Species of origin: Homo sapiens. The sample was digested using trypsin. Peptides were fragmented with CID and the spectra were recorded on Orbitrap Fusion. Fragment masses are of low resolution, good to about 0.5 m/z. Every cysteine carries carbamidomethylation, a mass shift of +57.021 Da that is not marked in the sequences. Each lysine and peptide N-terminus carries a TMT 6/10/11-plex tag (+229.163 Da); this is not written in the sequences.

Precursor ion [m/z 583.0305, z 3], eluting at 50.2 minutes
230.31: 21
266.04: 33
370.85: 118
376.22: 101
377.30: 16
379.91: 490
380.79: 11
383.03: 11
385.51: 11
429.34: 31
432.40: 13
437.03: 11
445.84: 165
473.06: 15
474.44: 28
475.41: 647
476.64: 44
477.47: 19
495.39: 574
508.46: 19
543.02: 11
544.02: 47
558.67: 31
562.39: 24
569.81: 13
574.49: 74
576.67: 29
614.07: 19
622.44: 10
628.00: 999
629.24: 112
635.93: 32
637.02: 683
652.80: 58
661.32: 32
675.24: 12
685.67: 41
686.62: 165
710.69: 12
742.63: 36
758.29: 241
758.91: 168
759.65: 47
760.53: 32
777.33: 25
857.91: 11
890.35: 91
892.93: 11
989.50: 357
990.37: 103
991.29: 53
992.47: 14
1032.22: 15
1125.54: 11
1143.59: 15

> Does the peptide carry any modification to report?
No, nothing to report.

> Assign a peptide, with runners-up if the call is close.
EASLFIVPSVVK
Chance of being right: 0.99
Next best: none close

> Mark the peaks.
370.85 [y5-H2O++]; 376.22 [y1]; 377.30 [y1 13C]; 379.91 [y5++]; 429.34 [y6++]; 445.84 [b6++]; 475.41 [y2]; 495.39 [b7++]; 544.02 [b8++]; 574.49 [y3]; 628.00 [b10-H2O++]; 637.02 [b10++]; 661.32 [y4]; 686.62 [b11++ or y11-NH3++]; 758.29 [y5]; 777.33 [b5]; 890.35 [b6]; 989.50 [b7]; 990.37 [b7 13C]

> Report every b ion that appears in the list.
b5, b6, b7, b8 and b10.